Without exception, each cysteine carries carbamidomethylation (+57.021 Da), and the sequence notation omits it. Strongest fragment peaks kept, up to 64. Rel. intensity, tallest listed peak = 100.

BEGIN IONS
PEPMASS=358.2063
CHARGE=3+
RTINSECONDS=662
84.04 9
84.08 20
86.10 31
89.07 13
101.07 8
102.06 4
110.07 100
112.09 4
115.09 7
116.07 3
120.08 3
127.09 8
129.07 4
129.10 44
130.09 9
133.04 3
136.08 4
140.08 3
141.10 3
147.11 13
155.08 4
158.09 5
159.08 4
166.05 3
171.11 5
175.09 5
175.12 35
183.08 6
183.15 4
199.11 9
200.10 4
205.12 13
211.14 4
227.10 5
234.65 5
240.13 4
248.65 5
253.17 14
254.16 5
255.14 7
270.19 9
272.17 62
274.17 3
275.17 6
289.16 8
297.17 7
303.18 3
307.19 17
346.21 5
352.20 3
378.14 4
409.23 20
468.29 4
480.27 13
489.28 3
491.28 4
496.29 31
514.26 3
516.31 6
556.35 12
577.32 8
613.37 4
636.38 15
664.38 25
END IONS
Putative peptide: IRPEPAHPR (prob. 0.99)
PTMs: none; Molecular formula: C47H77N17O12; Monoisotopic mass: 1071.5938 Da; Mass error: +3.1 ppm; Explained intensity: 65%; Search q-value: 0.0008; Precursor neutral mass: 1071.597 Da; Stretches of unproven order: I1-R2, P3-E4
Peak annotations: 175.12: y1; 272.17: y2; 409.23: y3; 205.12: y3^2+; 480.27: y4; 577.32: y5; 289.16: y5^2+; 270.19: b2; 496.29: b4; 248.65: b4^2+; 297.17: b5^2+; 664.38: b6; 158.09: y1-NH3; 254.16: y2-H2O; 255.14: y2-NH3; 253.17: b2-NH3; 127.09: b2-NH3^2+; 240.13: b4-NH3^2+; 468.29: a4; 636.38: a6; 352.20: parent-H2O^3+; 199.11: PE-CO internal; 227.10: PE internal; 84.04: imm(E-H2O); 86.10: imm(L/I); 102.06: imm(E); 110.07: imm(H); 112.09: imm(R-NH3)

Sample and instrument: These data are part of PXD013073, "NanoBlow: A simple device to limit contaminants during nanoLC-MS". Sampled organism(s): Mus musculus. Sample conditions: material: brain tryptic digest; dose: 500 ng peptide injected. Peptides were generated by digestion with trypsin. Fragmentation by HCD; spectra measured on Q Exactive.